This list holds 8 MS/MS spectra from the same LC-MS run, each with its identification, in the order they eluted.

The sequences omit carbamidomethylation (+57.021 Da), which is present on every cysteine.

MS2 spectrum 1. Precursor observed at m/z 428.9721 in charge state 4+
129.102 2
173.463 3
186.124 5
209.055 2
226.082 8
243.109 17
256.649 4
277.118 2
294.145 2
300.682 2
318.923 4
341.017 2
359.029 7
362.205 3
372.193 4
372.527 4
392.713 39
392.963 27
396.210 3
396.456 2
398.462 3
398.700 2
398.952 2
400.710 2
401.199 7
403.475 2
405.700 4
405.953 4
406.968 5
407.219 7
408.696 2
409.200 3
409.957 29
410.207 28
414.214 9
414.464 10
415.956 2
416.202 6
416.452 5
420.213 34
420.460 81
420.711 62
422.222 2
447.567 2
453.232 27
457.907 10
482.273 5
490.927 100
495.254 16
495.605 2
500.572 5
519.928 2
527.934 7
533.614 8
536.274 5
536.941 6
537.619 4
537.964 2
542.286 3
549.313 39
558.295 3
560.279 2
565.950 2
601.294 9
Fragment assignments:
129.102	y1-H2O
226.082	b2-NH3
243.109	b2
256.649	b4++
362.205	y3
401.199	y10+++
453.232	y11+++
482.273	int. IRPD
490.927	y12+++
495.254	y8++
533.614	y13+++
601.294	y10++
Ranking:
1) NQIRPDVRQDESQK	good
Molecular formula: C69H117N25O26
Error: -0.5 ppm
Organism: Mus musculus
Residues the ladder does not order: P5-D6, V7-E11, S12-K14

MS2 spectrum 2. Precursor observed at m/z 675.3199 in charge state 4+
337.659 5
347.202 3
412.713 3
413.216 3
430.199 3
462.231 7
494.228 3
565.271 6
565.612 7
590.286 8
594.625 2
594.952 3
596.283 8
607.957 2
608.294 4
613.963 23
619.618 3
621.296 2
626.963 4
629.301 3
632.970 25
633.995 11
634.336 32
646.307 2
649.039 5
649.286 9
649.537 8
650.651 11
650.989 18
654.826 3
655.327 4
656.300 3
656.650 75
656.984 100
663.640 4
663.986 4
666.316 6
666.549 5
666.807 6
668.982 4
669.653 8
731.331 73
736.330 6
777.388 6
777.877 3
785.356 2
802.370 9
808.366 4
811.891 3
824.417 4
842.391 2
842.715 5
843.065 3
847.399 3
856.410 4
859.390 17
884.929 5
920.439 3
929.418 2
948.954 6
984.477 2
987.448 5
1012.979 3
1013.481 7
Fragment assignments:
337.659	y6++
347.202	y3
412.713	b7++
413.216	b7++ iso1
430.199	y9++
462.231	y4
494.228	y11++
590.286	b19+++
613.963	b20+++
632.970	b21+++
646.307	b13-NH3++
654.826	b13++
655.327	b13++ iso1
656.300	y6-H2O
656.650	b22+++
656.984	b22+++ iso1
731.331	y7
777.388	b16++
802.370	y8
808.366	b27+++
811.891	b17-H2O++
824.417	b7
847.399	b18-H2O++
856.410	b18++
859.390	y9
884.929	b19++
920.439	b20++
929.418	y22-NH3++
948.954	b21++
984.477	b22++
987.448	y11
1012.979	b23++
Ranking:
1) RVACSHIPAGSTASGTSAGAGAGPDDATR	good
Molecular formula: C107H176N38O42S
Error: -0.7 ppm
Organism: Mus musculus
Residues the ladder does not order: R1-I7, P8-A13, S14-T16, S17-A18, P24-D25, T28-R29

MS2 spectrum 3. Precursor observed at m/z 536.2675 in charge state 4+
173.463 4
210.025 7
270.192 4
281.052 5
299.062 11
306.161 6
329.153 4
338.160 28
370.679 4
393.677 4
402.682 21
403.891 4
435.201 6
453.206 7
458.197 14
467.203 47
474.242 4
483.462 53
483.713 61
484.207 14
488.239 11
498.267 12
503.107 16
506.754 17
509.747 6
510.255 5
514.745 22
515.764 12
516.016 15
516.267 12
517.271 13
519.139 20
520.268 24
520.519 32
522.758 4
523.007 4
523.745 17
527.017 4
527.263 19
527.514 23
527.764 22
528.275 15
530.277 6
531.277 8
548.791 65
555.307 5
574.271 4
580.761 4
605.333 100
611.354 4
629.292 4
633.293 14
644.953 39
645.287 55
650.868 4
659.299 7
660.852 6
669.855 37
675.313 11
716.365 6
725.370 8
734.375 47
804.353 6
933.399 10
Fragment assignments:
270.192	b2
329.153	b5-H2O++
338.160	b5++
393.677	b6-H2O++
402.682	b6++
403.891	y10+++
458.197	b7-H2O++
467.203	b7++
498.267	y4
520.268	p-CH4SO++++
520.519	p-CH4SO++++ iso1
523.745	b8++
528.275	b4
548.791	y9++
574.271	b9++
605.333	y10++
611.354	y5
629.292	b10-H2O++
660.852	y11-H2O++
669.855	y11++
675.313	b5
725.370	y12-H2O++
734.375	y12++
804.353	b6
933.399	b7
Ranking:
1) LREEM(ox)EEITQQQLVHDK	firm
Molecular formula: C89H148N26O33S
Error: -0.6 ppm
Organism: Mus musculus
Residues the ladder does not order: L1-R2, V14-K17

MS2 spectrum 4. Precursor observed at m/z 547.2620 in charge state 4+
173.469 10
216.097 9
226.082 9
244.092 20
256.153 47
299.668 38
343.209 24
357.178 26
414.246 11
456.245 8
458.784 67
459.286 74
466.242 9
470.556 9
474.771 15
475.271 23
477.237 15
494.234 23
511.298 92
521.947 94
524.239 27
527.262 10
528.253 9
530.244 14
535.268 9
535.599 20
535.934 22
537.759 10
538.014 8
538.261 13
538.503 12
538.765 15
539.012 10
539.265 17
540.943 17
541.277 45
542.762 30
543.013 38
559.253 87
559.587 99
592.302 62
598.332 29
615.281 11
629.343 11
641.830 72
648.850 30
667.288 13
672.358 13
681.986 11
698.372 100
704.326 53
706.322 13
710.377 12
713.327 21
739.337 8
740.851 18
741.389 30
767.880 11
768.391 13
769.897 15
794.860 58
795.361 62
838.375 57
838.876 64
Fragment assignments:
256.153	y5++
299.668	y6++
343.209	y3
414.246	y4
511.298	y5
530.244	b14+++
542.762	p-H2O++++
543.013	p-NH3++++
559.253	b15+++
559.587	b15+++ iso1
598.332	y6
615.281	b17+++
704.326	b13-H2O++
713.327	b13++
739.337	b7
794.860	b14++
795.361	b14++ iso1
838.375	b15++
838.876	b15++ iso1
Ranking:
1) SREPPGDGERGWTYSPAPAR	good
Molecular formula: C94H140N30O31
Error: -5.1 ppm
Organism: Mus musculus
Residues the ladder does not order: S1-D7, G8-T13, P18-R20

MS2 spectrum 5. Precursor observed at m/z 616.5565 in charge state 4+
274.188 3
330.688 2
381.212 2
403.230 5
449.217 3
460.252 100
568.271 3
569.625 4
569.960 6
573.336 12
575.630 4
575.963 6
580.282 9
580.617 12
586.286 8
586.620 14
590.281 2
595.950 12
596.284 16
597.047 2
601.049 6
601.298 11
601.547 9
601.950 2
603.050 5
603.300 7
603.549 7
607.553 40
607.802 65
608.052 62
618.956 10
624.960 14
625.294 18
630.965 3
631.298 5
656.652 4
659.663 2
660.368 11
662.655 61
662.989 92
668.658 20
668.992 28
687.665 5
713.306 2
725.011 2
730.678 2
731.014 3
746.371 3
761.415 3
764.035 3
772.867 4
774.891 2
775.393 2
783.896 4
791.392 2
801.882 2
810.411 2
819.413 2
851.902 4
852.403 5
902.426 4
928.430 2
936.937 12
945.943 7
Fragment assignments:
274.188	y2
330.688	y6++
381.212	y7++
403.230	y3
449.217	b9++
460.252	y4
568.271	b16+++
573.336	y5
601.950	b17+++
630.965	b18+++
631.298	b18+++ iso1
660.368	y6
668.658	b19+++
668.992	b19+++ iso1
687.665	b20+++
713.306	b7
730.678	b21+++
731.014	b21+++ iso1
761.415	y7
772.867	b14++
774.891	y14-H2O++
775.393	y14-H2O++ iso1
783.896	y14++
810.411	y15-H2O++
819.413	y15++
851.902	b16++
852.403	b16++ iso1
902.426	b17++
936.937	b18-H2O++
945.943	b18++
Ranking:
1) SMSHQAAIASQRFEGTTSLGEVR	good
Molecular formula: C102H167N33O36S
Error: -0.1 ppm
Organism: Mus musculus
Residues the ladder does not order: S1-A7, S10-E14, G15-T16, V22-R23

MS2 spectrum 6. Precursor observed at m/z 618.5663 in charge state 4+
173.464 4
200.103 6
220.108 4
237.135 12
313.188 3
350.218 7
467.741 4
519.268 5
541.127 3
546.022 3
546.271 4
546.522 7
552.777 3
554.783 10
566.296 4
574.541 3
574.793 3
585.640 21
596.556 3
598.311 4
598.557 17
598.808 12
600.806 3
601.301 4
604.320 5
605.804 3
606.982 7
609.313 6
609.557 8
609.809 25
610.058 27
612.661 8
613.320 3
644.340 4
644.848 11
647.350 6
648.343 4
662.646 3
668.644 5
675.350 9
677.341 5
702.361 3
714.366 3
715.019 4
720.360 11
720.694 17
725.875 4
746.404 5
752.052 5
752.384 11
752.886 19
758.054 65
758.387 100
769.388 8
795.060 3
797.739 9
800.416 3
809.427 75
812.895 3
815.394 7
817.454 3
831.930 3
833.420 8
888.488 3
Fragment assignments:
200.103	b2
313.188	b3
467.741	b9++
546.271	y8-NH3++
552.777	b11-H2O++
554.783	y8++
600.806	y20++++
609.313	b12-H2O++
609.809	b12-NH3++
612.661	y15+++
675.350	y10++
677.341	y17+++
720.360	y18+++
720.694	y18+++ iso1
725.875	b14++
746.404	y5-NH3
758.054	y19+++
758.387	y19+++ iso1
769.388	y12++
833.420	y13++
Ranking:
1) AQLEGHAVQSTLQSEEWFRVR	good
Molecular formula: C108H167N33O34
Error: +0.3 ppm
Organism: Mus musculus
Residues the ladder does not order: G5-H6, A7-V8, S10-T11, L12-Q13, E15-R21

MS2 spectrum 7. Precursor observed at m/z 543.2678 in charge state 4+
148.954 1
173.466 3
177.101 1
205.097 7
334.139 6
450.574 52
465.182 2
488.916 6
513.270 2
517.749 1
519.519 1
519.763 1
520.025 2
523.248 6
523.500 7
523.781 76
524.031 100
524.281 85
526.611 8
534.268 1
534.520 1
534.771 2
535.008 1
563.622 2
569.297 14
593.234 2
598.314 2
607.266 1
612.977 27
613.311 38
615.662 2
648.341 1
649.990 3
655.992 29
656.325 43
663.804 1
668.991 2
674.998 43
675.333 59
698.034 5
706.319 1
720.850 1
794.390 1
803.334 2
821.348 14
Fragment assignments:
177.101	a2
205.097	b2
334.139	b3
450.574	y11+++
465.182	b4
488.916	y12+++
526.611	y13+++
569.297	y14+++
593.234	b5
612.977	y15+++
613.311	y15+++ iso1
655.992	y16+++
656.325	y16+++ iso1
674.998	y17+++
675.333	y17+++ iso1
706.319	b6
803.334	b7-H2O
821.348	b7
Ranking:
1) FGEMQLDFRTPPGFDRTR	good
Molecular formula: C96H144N28O28S
Error: -0.2 ppm
Organism: Mus musculus
Residues the ladder does not order: F8-R18

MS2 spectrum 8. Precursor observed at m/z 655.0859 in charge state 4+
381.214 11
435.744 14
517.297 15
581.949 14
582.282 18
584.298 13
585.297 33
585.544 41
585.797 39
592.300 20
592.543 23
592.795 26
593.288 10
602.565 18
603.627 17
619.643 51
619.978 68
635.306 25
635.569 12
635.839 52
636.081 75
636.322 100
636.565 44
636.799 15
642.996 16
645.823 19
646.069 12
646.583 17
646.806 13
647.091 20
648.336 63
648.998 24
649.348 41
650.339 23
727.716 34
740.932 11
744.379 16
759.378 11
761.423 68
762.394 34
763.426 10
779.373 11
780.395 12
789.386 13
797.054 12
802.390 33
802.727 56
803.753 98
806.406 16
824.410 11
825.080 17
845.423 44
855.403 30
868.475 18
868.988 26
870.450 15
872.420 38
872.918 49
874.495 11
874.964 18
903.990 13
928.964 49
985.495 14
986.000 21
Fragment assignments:
381.214	y6++
517.297	y4
581.949	b14+++
582.282	b14+++ iso1
619.643	b15+++
619.978	b15+++ iso1
648.336	y5
759.378	y18+++
761.423	y6
779.373	b13++
802.390	y19+++
802.727	y19+++ iso1
824.410	b20+++
872.420	b14++
872.918	b14++ iso1
874.495	y7
928.964	b15++
985.495	b16++
986.000	b16++ iso1
Ranking:
1) VIETNRENDKQETWLLMELQK	good
Molecular formula: C113H185N31O38S
Error: -2.8 ppm
Organism: Mus musculus
Residues the ladder does not order: V1-I2, T4-T13, E18-Q20

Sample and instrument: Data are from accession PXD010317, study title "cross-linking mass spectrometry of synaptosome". Organism(s): Mus musculus. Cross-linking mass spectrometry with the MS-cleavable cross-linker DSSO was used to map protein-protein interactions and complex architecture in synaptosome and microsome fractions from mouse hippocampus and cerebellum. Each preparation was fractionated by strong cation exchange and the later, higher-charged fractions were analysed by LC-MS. Recorded for this sample: run type: fraction series; strain: C57BL/6; material: hippocampus; extract: synaptosome fraction; treatment: DSSO cross-linking; fraction: SCX fraction 19. Enzymatic digestion was performed using trypsin. Acquisition: CID on LTQ Orbitrap Elite.